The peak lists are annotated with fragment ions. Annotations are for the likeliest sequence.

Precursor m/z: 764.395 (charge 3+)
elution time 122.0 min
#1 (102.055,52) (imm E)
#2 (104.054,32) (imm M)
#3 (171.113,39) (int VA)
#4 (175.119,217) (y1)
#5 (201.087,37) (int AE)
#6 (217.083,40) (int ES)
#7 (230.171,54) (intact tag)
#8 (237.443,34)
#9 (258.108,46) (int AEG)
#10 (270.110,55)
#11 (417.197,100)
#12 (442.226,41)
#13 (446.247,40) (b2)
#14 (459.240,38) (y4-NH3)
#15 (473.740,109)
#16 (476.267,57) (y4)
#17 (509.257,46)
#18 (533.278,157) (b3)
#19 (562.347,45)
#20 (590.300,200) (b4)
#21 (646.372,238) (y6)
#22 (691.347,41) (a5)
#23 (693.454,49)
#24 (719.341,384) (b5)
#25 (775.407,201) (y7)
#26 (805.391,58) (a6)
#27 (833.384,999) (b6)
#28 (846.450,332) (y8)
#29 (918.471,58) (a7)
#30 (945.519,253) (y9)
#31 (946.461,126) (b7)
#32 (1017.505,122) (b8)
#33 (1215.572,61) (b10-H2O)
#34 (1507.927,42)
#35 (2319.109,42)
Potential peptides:
1. [+229.1629]-DTSGENIAESLVAEGLAMVR	0.99
Modified residues: a TMT 6/10/11-plex tag on the N-terminus | Molecular formula: C93[13C]4H164N25[15N]O35S | Calculated mass: 2290.1678 Da | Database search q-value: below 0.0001 | Protein: Staphylococcal nuclease domain-containing protein 1 (snd1, Q7ZT42) | Position in protein: 117-136 | Measured neutral mass: 2290.163 Da

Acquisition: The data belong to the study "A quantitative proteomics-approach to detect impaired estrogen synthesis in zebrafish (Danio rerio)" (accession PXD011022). In terms of species, the sample is from Danio rerio. Sample details: material: testis; time: 21 days exposure. The protease used was trypsin. Spectra were acquired on Q Exactive.